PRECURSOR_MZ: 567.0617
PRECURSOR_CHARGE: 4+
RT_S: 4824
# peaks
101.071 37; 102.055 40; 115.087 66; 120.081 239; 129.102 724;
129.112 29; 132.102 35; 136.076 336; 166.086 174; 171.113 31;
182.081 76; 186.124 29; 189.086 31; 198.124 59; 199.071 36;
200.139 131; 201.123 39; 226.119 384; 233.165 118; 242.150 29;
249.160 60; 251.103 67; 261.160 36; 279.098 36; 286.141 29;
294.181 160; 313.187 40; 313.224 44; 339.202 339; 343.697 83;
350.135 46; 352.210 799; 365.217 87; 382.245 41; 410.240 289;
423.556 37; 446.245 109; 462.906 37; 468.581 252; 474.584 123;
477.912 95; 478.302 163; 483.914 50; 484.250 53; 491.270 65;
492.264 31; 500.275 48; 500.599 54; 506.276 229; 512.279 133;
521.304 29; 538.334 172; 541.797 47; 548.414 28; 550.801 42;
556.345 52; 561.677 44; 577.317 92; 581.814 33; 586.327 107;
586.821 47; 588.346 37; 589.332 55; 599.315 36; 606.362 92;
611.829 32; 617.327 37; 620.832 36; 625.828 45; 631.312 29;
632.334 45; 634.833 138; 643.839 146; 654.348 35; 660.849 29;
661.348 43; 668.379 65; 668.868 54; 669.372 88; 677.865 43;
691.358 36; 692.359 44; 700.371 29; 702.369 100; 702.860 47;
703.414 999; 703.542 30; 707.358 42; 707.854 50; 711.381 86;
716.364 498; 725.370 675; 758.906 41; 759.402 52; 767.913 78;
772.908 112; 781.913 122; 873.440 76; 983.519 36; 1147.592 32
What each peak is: {"imm Q": 101.071, "a1": 102.055, "imm F": 120.081, "imm Y": 136.076, "y1": 166.086, "internal VA": 171.113, "internal GK": 186.124, "a2": 189.086, "internal PQ-CO": 198.124, "b2-H2O": 199.071, "internal AK": 200.139, "internal PQ": 226.119, "internal QL": 242.150, "internal DY-CO": 251.103, "internal DY": 279.098, "internal VAD": 286.141, "y2": 294.181, "internal QLA": 313.187, "internal LAK": 313.224, "internal IPQ": 339.202, "y6-NH3++": 343.697, "internal ADY": 350.135, "y6++": 352.210, "y3": 365.217, "internal PQLA": 410.240, "y4": 478.302, "b14+++": 483.914, "b14+++ 13C": 484.250, "b10-H2O++": 492.264, "internal PQLAK": 538.334, "b11-H2O++": 541.797, "b11++": 550.801, "b12-H2O++": 577.317, "b12++": 586.327, "y5-NH3": 589.332, "y5": 606.362, "b13-H2O++": 634.833, "b13++": 643.839, "y6": 703.414, "b14-H2O++": 716.364, "b14++": 725.370, "b7": 759.402, "b15-H2O++": 772.908, "b15++": 781.913, "b9": 873.440, "b10-H2O": 983.519}
Leading candidate: ESAKKQSGGKVADYIPQLAKF (confident, 99%)
Error: +0.5 ppm; Explained intensity: 65%; Taxon: Homo sapiens; Stretches of unproven order: E1-S7, K10-V11

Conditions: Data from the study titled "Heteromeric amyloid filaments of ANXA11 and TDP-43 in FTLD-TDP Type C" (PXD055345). In terms of species, the sample is from Homo sapiens. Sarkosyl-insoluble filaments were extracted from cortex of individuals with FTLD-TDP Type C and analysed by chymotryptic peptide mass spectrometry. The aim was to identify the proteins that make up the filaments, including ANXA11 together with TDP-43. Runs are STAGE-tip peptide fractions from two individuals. Sample conditions: material: prefrontal cortex, sarkosyl-insoluble filament extract; clinical group: FTLD-TDP type C; extract: sarkosyl-insoluble, chymotrypsin digest; fraction: 3. The peptides come from proteins digested with chymotrypsin. The peptide ions were fragmented by HCD; the mass spectrometer was Q Exactive Plus.